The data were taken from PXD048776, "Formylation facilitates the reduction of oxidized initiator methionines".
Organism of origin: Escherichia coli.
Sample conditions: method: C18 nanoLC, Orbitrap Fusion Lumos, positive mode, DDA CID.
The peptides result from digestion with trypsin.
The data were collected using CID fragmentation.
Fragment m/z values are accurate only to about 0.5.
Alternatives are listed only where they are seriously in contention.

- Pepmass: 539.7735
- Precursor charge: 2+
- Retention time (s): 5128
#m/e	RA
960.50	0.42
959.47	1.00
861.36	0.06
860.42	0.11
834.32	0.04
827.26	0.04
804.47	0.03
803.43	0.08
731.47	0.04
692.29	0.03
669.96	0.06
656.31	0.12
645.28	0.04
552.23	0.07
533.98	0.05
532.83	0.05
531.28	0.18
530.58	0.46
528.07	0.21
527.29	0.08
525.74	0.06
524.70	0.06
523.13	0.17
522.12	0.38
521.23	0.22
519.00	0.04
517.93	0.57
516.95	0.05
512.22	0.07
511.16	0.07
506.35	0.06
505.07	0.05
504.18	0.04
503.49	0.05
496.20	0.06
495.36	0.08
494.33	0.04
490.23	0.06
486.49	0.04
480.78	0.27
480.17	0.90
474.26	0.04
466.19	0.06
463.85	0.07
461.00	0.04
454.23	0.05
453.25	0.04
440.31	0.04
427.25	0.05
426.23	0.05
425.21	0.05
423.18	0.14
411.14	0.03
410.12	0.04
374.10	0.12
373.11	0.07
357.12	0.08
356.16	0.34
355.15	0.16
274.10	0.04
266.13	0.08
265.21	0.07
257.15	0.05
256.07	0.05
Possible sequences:
  QGVLEEFGVT, probability 95%
Chemical formula: C48H75N11O17
Precursor mass error: -1.7 ppm
Backbone bonds with an ion: 5 of 9
Protein: Carbamoyl phosphate synthase large chain (carB, P63737)
Position in protein: 105-114
Neutral mass: 1077.532 Da
Specificity: one end was not made by the enzyme
Annotated peaks:
y4: 423.18
b5: 527.29
prec-H2O^2+: 530.58
y5: 552.23
b6: 656.31
b7: 803.43
b7 isotope: 804.47
b8: 860.42
b8 isotope: 861.36
b9: 959.47
b9 isotope: 960.50